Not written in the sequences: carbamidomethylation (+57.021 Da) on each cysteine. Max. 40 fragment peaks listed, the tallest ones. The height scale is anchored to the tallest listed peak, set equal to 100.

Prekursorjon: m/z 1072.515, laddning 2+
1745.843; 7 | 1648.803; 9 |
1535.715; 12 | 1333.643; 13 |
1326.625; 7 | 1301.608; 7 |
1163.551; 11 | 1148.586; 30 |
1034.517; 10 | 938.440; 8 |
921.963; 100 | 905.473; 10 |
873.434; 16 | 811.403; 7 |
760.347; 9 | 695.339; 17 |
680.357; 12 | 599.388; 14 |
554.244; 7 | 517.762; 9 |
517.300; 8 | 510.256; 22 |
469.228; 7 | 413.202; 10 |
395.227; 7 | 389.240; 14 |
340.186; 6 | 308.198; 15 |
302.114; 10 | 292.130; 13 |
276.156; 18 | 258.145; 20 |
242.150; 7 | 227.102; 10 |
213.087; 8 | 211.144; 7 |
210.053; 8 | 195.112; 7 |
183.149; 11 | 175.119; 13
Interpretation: WDPPLSDGGAPIEEYQIEK
Chance of being right: 99%
Next best: none in contention
Modifications: none
Theoretical neutral mass: 2143.0110 Da
Matched intensity: 77%
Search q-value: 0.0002
Stretches of unproven order: W1-D2, S6-D7, G8-A10, P11-I12, E18-K19
Fragment matches:
ion	m/z
y17^2+	921.963
y9	1148.586
PPLSD internal	510.256
y2-H2O	258.145
y2	276.156
y16^2+	873.434
PPL internal	308.198
y3	389.240
y12	1333.643
YQ internal	292.130
y5	680.357
y14	1535.715
PL-CO internal	183.149
y8-NH3	1034.517
PLSD internal	413.202
b2	302.114
y15	1648.803
PIEEYQ internal	760.347
y4	517.300
y7	938.440
DP internal	213.087
PL internal	211.144
PP internal	195.112
PIEE internal	469.228
QI internal	242.150
PPLS internal	395.227
y16	1745.843
PIE internal	340.186

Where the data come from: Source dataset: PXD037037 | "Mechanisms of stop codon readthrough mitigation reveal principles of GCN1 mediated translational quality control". Organisms in this study: Caenorhabditis elegans and Homo sapiens. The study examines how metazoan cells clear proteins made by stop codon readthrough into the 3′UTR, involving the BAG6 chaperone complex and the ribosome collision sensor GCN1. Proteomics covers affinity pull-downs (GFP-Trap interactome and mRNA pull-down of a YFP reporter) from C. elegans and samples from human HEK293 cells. Digest: trypsin. Acquired on Q Exactive HF with HCD.